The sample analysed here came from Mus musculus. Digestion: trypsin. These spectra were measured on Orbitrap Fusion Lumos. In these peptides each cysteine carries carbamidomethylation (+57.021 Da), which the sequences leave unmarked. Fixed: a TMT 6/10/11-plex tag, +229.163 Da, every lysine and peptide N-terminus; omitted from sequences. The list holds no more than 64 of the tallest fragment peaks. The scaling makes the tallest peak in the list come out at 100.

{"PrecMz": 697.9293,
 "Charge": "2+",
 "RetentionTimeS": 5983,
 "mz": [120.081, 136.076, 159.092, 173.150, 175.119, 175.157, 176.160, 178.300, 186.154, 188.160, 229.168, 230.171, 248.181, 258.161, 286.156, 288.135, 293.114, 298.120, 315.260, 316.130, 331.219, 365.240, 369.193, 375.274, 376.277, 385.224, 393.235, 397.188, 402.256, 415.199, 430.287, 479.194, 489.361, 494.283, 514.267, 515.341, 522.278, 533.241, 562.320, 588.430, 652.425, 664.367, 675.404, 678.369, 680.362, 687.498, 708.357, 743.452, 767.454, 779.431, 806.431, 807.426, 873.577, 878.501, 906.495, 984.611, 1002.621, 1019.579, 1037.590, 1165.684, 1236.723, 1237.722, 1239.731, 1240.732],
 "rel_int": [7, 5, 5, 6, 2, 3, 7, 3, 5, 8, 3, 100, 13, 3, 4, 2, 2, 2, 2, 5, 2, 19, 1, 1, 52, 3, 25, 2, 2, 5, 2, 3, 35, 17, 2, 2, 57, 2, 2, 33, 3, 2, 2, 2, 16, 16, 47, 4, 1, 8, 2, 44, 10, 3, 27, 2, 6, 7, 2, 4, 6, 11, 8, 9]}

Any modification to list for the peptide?
The answer is no.

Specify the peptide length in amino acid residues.
Residues: 7.

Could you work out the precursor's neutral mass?
The m/z less the proton mass (1.00728), all multiplied by 2, is 1393.844 Da.

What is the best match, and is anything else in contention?
#1 YEWVVIK (0.99)

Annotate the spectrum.
y1 376.277, y2 489.361, y3 588.430, y4 687.498, y5 873.577, y6 1002.621, b1 393.235, b2 522.278, b3 708.357, b4 807.426, b5 906.495, b6 1019.579, y6-H2O 984.611, a1 365.240, a2 494.283, a3 680.362, a4 779.431, a5 878.501, int. WV-CO 258.161, int. WV 286.156, int. EW-CO 288.135, int. EW-H2O 298.120, int. EW 316.130, int. WVV 385.224, int. EWV-H2O 397.188, int. EWV 415.199, int. EWVV 514.267, imm. Y 136.076, imm. W 159.092, intact tag 230.171

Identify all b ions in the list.
b1, b2, b3, b4, b5 and b6.